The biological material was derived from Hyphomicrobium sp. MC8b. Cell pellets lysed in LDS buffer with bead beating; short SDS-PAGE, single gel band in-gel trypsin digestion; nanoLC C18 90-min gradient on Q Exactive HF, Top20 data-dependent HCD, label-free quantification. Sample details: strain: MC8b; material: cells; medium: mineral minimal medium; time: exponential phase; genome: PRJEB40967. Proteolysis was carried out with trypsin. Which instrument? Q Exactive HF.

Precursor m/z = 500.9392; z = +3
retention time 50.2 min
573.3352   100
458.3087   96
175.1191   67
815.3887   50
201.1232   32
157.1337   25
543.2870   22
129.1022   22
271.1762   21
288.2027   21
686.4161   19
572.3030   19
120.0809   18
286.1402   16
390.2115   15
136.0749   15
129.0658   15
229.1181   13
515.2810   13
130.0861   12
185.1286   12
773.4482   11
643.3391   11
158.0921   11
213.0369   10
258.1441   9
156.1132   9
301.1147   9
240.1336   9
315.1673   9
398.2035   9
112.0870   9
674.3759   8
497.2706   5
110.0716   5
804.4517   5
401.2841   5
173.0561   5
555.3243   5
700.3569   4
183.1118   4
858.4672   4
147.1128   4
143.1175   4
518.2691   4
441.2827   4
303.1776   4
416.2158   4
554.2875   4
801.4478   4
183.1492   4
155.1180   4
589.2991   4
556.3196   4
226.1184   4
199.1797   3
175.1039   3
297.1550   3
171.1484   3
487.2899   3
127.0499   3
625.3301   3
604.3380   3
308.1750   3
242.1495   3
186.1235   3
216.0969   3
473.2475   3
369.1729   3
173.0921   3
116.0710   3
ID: KGETVGAGDIDGLIR
Posterior probability: 99%
Theoretical neutral mass: 1499.7944 Da
Precursor error: +0.9 ppm
Matched intensity: 69%
Bonds covered: 13 of 14
From protein: PhoH-like protein (HYPDE_41533, N0B8N8)
Location: 89-103
Precursor neutral mass: 1499.796 Da
Order taken from the database: K1-G2
Explained peaks: [(175.1191, "y1"), (288.2027, "y2"), (401.2841, "y3"), (458.3087, "y4"), (573.3352, "y5"), (686.4161, "y6"), (801.4478, "y7"), (858.4672, "y8"), (186.1235, "b2"), (315.1673, "b3"), (416.2158, "b4"), (515.2810, "b5"), (258.1441, "b5++"), (572.3030, "b6"), (643.3391, "b7"), (700.3569, "b8"), (815.3887, "b9"), (158.0921, "y1-NH3"), (271.1762, "y2-NH3"), (441.2827, "y4-NH3"), (555.3243, "y5-H2O"), (297.1550, "b3-H2O"), (398.2035, "b4-H2O"), (497.2706, "b5-H2O"), (554.2875, "b6-H2O"), (625.3301, "b7-H2O"), (487.2899, "a5"), (129.0658, "internal-GA"), (173.0561, "internal-GD"), (183.1118, "internal-TV-H2O"), (201.1232, "internal-TV"), (229.1181, "internal-DI"), (286.1402, "internal-GDI"), (301.1147, "internal-GAGD"), (112.0870, "imm. R-NH3")]